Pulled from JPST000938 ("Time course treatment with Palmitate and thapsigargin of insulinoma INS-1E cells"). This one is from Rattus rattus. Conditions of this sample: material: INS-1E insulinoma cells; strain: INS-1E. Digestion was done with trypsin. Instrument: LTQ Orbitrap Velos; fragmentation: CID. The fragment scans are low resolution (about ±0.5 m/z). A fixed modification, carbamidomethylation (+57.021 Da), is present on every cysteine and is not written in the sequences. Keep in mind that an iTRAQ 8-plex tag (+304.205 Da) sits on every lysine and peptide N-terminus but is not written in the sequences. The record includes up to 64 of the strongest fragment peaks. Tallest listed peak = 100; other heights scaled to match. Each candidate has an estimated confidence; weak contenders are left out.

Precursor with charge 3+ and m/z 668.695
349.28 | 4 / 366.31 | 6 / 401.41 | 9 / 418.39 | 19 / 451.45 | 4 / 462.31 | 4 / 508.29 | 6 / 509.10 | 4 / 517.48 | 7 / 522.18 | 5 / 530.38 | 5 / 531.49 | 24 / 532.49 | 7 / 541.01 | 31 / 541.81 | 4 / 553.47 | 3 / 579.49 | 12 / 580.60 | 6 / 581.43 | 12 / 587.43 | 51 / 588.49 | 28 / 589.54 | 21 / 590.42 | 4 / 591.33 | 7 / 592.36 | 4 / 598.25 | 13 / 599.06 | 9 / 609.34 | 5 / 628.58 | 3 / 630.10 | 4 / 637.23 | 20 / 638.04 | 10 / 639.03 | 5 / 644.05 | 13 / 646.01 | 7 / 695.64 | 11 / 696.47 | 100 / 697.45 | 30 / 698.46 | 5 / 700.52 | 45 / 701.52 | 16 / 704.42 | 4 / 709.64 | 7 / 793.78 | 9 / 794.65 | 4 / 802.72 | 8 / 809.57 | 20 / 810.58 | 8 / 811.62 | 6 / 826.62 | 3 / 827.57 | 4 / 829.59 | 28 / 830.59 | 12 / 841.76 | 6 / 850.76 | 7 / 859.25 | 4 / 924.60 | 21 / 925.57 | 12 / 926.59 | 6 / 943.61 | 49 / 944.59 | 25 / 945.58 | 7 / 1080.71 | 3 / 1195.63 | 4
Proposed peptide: LYDLN(deam)HNEIGELIR - 95%
Modifications: deamidation on N5
Molecular formula: C82[13C]7H142N23[15N]O28
Explained intensity: 69%
Bonds covered: 12 of 13
Precursor neutral mass: 2003.063 Da
Order not shown by the fragments: I13-R14
Ions assigned:
349.28 | 4 <none> / 366.31 | 6 <none> / 401.41 | 9 <y3> / 418.39 | 19 <b1> / 451.45 | 4 <none> / 462.31 | 4 <none> / 508.29 | 6 <none> / 509.10 | 4 <none> / 517.48 | 7 <none> / 522.18 | 5 <none> / 530.38 | 5 <y4> / 531.49 | 24 <b6++> / 532.49 | 7 <none> / 541.01 | 31 <y9++> / 541.81 | 4 <none> / 553.47 | 3 <a2> / 579.49 | 12 <b7-H2O++> / 580.60 | 6 <none> / 581.43 | 12 <b2> / 587.43 | 51 <y5> / 588.49 | 28 <none> / 589.54 | 21 <none> / 590.42 | 4 <none> / 591.33 | 7 <none> / 592.36 | 4 <none> / 598.25 | 13 <y10++> / 599.06 | 9 <none> / 609.34 | 5 <none> / 628.58 | 3 <none> / 630.10 | 4 <none> / 637.23 | 20 <none> / 638.04 | 10 <none> / 639.03 | 5 <none> / 644.05 | 13 <b8-H2O++> / 646.01 | 7 <none> / 695.64 | 11 <none> / 696.47 | 100 <b3> / 697.45 | 30 <b3 isotope> / 698.46 | 5 <none> / 700.52 | 45 <y6> / 701.52 | 16 <y6 isotope> / 704.42 | 4 <none> / 709.64 | 7 <b9++> / 793.78 | 9 <none> / 794.65 | 4 <none> / 802.72 | 8 <b11++> / 809.57 | 20 <b4> / 810.58 | 8 <b4 isotope> / 811.62 | 6 <none> / 826.62 | 3 <none> / 827.57 | 4 <none> / 829.59 | 28 <y7> / 830.59 | 12 <y7 isotope> / 841.76 | 6 <none> / 850.76 | 7 <none> / 859.25 | 4 <b12++> / 924.60 | 21 <b5> / 925.57 | 12 <b5 isotope> / 926.59 | 6 <none> / 943.61 | 49 <y8> / 944.59 | 25 <y8 isotope> / 945.58 | 7 <none> / 1080.71 | 3 <y9> / 1195.63 | 4 <y10>